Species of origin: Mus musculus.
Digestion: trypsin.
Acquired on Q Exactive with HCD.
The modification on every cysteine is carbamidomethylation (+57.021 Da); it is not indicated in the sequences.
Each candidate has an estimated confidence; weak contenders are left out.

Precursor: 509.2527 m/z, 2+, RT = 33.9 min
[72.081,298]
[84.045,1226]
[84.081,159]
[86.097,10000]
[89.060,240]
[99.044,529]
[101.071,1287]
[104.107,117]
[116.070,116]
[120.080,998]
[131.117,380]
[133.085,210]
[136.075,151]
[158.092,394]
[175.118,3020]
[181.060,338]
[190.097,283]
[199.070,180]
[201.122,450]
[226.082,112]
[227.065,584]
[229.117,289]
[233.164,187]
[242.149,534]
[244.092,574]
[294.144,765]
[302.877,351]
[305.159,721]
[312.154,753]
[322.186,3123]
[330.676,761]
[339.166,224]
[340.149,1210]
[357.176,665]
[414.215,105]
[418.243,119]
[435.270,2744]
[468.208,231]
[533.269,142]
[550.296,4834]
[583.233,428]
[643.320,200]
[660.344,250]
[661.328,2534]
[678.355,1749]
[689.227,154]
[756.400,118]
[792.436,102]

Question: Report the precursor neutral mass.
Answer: 1016.491 Da, i.e. (m/z − 1.00728) × 2.

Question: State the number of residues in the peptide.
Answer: The peptide is 8 residues long.

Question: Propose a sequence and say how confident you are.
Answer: [Gln->pyro-Glu]-QDLQDLFR [0.99]

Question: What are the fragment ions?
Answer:
  84.045 a1
  86.097 immonium L/I
  101.071 immonium Q
  120.080 immonium F
  158.092 y1-NH3
  175.118 y1
  199.070 a2
  201.122 DL-CO internal
  227.065 b2
  229.117 DL internal
  242.149 LQ internal
  244.092 QD internal
  305.159 y2-NH3
  312.154 a3
  322.186 y2
  330.676 y5-H2O^2+
  340.149 b3
  357.176 DLQ internal
  418.243 y3-NH3
  435.270 y3
  468.208 b4
  533.269 y4-NH3
  550.296 y4
  583.233 b5
  660.344 y5-H2O
  661.328 y5-NH3
  678.355 y5